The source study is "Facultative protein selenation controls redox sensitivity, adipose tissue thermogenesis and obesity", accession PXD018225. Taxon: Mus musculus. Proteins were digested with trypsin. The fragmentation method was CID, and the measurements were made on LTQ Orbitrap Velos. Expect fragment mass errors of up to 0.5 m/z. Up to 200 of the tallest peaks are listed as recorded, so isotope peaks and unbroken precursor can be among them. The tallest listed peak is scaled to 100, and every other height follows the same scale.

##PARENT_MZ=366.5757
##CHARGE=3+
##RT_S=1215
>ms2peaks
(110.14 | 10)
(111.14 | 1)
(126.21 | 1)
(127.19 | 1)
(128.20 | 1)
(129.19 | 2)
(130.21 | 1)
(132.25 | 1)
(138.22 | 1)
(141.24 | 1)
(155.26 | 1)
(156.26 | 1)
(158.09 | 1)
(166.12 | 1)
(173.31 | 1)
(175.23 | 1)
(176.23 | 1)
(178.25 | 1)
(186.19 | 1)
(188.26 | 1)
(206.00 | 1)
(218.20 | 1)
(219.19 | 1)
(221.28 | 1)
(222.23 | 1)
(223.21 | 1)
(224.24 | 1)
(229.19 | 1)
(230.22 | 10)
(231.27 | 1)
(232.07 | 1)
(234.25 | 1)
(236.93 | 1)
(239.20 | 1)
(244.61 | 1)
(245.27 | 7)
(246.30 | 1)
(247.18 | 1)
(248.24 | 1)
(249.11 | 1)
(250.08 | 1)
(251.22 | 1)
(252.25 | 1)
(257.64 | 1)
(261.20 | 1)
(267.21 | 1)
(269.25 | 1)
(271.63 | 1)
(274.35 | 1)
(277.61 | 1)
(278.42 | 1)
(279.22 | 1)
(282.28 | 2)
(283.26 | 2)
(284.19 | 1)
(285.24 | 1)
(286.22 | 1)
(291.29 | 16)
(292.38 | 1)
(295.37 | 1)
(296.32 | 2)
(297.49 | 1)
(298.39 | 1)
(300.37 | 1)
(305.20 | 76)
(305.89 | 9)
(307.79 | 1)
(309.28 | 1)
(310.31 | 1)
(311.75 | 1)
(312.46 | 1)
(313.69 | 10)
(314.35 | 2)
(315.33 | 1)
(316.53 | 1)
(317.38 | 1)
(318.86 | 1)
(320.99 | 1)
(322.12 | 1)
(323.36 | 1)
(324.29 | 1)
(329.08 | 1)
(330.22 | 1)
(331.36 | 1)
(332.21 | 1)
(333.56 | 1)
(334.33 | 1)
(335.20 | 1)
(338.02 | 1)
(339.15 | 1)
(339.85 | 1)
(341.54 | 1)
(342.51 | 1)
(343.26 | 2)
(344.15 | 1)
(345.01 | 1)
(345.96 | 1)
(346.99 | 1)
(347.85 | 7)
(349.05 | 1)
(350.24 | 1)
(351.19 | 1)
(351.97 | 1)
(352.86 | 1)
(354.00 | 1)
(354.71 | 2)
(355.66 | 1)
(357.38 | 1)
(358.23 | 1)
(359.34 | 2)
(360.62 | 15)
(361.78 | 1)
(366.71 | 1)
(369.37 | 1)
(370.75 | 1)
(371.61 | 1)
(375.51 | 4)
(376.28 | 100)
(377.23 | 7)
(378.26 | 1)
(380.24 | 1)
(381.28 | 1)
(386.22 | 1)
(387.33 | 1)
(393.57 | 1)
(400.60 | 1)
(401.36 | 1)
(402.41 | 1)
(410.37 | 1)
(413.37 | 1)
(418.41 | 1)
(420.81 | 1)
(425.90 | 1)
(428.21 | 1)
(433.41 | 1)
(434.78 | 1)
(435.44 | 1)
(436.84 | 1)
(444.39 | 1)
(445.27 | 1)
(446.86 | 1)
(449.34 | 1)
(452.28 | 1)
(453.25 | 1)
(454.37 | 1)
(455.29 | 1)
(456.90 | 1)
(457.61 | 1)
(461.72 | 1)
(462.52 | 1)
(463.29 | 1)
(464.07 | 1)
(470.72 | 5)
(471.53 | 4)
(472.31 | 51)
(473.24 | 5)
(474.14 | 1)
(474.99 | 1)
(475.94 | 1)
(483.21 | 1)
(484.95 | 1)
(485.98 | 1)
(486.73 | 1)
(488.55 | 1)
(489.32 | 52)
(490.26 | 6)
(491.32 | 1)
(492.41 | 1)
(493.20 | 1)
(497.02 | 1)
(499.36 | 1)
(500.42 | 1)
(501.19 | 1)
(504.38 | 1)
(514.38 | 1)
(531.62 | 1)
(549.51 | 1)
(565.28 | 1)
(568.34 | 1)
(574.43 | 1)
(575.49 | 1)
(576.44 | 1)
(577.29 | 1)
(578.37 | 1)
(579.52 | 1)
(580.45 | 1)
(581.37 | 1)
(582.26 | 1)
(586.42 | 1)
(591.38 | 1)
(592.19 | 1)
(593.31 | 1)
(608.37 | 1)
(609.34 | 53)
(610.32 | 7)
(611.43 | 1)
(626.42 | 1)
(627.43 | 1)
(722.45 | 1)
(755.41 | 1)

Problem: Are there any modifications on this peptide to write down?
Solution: Yes (a TMT 6/10/11-plex tag on the N-terminus and a TMT 6/10/11-plex tag on K7).

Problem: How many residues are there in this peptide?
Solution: Number of residues: 7.

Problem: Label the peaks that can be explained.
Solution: y1 +K(tmt) 376.28; b5^2 313.69; y4-NH3^2 305.89; parent-H2O^3 360.62; y1 M+1 377.23

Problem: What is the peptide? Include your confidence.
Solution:
- (tmt)-AGLGPPK(tmt) - 90%

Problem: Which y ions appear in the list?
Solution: y1.

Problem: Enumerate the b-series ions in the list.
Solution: b5.

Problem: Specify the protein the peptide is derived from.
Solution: Max-binding protein MNT (Mnt, O08789), residues 350 to 356.

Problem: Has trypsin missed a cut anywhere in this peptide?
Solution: None.